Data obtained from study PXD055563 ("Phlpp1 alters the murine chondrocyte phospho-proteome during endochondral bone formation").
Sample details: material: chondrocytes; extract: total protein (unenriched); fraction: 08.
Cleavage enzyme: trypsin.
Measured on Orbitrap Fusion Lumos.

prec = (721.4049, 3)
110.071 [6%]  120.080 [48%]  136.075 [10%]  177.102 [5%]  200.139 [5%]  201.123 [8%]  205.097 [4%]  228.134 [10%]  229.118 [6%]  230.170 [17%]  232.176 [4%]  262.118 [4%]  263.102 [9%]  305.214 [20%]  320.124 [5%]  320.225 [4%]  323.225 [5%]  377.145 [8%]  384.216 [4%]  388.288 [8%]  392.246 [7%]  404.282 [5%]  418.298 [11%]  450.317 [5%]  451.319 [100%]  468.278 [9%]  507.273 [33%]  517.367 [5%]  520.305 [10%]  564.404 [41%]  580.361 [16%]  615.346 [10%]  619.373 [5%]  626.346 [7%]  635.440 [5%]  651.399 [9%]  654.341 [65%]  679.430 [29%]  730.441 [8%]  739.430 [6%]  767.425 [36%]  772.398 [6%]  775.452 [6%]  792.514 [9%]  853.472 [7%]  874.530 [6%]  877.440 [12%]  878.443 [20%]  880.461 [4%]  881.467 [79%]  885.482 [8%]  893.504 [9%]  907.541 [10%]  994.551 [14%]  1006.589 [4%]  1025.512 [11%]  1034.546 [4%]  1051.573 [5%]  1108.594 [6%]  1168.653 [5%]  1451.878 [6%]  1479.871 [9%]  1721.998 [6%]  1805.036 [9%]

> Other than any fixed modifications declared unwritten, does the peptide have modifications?
Reportable modification: yes; a TMTpro tag on the N-terminus and a TMTpro tag on K14.

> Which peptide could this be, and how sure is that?
[TMTpro]-SDFINIGGFDLDIK[TMTpro]
ID confidence: almost certain

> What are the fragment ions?
120.080 imm(F), 177.102 int GF-CO, 200.139 int IN-CO, 201.123 int DL-CO, 205.097 int GF, 228.134 int IN, 229.118 int DL, 262.118 int GGF, 263.102 int DF, 305.214 whole tag, 320.124 int GFD, 377.145 int GGFD, 392.246 b1, 451.319 y1, 507.273 b2, 564.404 y2, 626.346 a3, 654.341 b3, 679.430 y3, 739.430 a4, 767.425 b4, 792.514 y4, 853.472 a5, 881.467 b5, 907.541 y5, 994.551 b6, 1034.546 b7-NH3, 1051.573 b7, 1108.594 b8, 1168.653 y8